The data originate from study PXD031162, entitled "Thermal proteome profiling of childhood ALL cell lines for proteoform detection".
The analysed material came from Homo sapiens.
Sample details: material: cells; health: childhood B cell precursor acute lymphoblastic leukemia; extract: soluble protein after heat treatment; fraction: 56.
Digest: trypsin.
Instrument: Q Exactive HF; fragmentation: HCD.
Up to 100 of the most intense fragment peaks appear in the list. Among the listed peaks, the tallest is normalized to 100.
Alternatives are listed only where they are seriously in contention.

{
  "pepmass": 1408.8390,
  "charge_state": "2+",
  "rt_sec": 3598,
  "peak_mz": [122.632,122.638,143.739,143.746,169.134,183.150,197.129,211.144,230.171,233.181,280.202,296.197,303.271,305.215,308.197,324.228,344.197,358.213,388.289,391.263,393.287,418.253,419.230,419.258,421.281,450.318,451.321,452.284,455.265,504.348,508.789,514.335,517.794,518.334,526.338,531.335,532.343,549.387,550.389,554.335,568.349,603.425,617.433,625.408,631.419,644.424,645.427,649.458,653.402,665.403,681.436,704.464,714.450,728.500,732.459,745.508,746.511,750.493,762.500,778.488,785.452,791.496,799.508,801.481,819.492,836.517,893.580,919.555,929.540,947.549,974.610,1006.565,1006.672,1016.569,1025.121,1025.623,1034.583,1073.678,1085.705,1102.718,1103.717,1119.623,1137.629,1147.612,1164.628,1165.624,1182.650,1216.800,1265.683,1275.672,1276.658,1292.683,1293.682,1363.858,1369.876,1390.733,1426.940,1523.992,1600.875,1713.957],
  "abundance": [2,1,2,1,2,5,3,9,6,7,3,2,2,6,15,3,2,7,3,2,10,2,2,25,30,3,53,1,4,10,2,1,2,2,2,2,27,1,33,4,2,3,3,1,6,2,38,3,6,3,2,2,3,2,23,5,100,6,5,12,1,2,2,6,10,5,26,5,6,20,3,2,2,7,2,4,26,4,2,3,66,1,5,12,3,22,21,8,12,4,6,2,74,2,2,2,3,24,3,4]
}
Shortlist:
  [TMTpro]-NILSSQSMQPPIIPLFPVVK[TMTpro] [very high]
Mods: a TMTpro tag on the N-terminus and a TMTpro tag on K20; Elemental formula: C119[13C]14H220N26[15N]4O33S; Error: +3.7 ppm; Cleavages seen: 18 of 19; From protein: Rap guanine nucleotide exchange factor 6 (RAPGEF6, Q8TEU7); Organism: Homo sapiens
Peak annotations:
169.134: internal-PV-CO
183.150: internal-PI-CO
197.129: internal-PV
211.144: internal-PI
296.197: internal-PVV
305.215: whole tag
308.197: internal-PPI
324.228: internal-PII
344.197: internal-FPV
358.213: internal-PLF
391.263: a_1
419.258: b_1
421.281: internal-PPII
451.321: y_1
455.265: internal-PLFP
504.348: a_2
514.335: b_2-H2O
518.334: internal-PPIIP
532.343: b_2
550.389: y_2
554.335: internal-PLFPV
617.433: a_3
631.419: internal-PPIIPL
645.427: b_3
649.458: y_3
653.402: internal-PLFPVV
681.436: internal-PIIPLF
704.464: a_4
714.450: b_4-H2O
728.500: y_4-H2O
732.459: b_4
746.511: y_4
762.500: y_11 2+
791.496: a_5
801.481: b_5-H2O
819.492: b_5
893.580: y_5
919.555: a_6
929.540: b_6-H2O
947.549: b_6
1006.672: y_6
1016.569: b_7-H2O
1034.583: b_7
1103.717: y_7
1137.629: a_8
1147.612: b_8-H2O
1165.624: b_8
1216.800: y_8
1265.683: a_9
1275.672: b_9-H2O
1276.658: b_9-NH3
1293.682: b_9
1390.733: b_10
1426.940: y_10
1523.992: y_11
1600.875: b_12
1713.957: b_13